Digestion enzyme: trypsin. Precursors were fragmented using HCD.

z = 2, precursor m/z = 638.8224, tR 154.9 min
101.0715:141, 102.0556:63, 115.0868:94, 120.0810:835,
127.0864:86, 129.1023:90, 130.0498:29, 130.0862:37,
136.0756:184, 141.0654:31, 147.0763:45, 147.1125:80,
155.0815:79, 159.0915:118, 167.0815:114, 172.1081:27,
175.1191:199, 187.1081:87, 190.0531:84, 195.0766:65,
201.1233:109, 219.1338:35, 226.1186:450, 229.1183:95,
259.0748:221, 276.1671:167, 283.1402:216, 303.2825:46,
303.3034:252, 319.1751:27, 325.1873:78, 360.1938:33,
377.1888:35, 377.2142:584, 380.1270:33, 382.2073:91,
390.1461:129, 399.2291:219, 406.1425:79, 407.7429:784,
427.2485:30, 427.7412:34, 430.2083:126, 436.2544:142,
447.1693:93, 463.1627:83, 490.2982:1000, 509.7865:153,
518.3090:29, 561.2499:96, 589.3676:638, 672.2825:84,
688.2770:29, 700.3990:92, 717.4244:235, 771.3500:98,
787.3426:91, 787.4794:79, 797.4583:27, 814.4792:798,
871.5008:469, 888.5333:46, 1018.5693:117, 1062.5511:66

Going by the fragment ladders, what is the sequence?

For precursor m/z 638.8224 and charge 2+: neutral mass 1275.630 Da.

The y series is read from the C-terminus and starts from water plus a proton (19.018):
y1 175.1191: +156.1013 = R
y2 276.1671: +101.0480 = T
y3 377.2142: +101.0471 = T
y4 490.2982: +113.0840 = L/I
y5 589.3676: +99.0694 = V
y6 717.4244: +128.0568 = Q
y7 814.4792: +97.0548 = P
y8 871.5008: +57.0216 = G
y9 1018.5693: +147.0685 = F
Going from the last y ion to the whole peptide (MH+): 258.07 = maybe E + E

b ions read from the N-terminal end; the starting point is a proton (1.007):
b2 259.0748: +258.0675 = maybe E + E
b3 406.1425: +147.0677 = F
b4 463.1627: +57.0202 = G
b6 688.2770: +225.1143 = a gap consistent with P + Q
b7 787.3426: +99.0656 = V

Putting the steps together: [258.0675 Da]FGPQVLTTR. This is not a full sequence. Leu and Ile weigh the same, so both are written L.

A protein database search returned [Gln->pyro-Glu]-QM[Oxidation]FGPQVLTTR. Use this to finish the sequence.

258.0675: [Gln->pyro-Glu]-QM[Oxidation], 258.067 by calculation
Calculated mass 1275.628 Da; observed 1275.630 Da.

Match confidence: 0.99
Fragment ions: y1+ = 175.1191; y2+ = 276.1671; y3+ = 377.2142; y4+ = 490.2982; y5+ = 589.3676; y6+ = 717.4244; y7+ = 814.4792; y7++ = 407.7429; y8+ = 871.5008; y8++ = 436.2544; y9+ = 1018.5693; y9++ = 509.7865; b2+ = 259.0748; b3+ = 406.1425; b4+ = 463.1627; b6+ = 688.2770; b7+ = 787.3426; y6-NH3+ = 700.3990; y7-NH3+ = 797.4583; y7-NH3++ = 399.2291; y8-H2O++ = 427.2485; y8-NH3++ = 427.7412; b2-CH4SO+ = 195.0766; int. GP-CO = 127.0864; int. GP = 155.0815; int. PQ = 226.1186; int. GPQ = 283.1402; int. PQV = 325.1873; int. GPQV = 382.2073; int. FGPQ = 430.2083; imm Q = 101.0715; imm F = 120.0810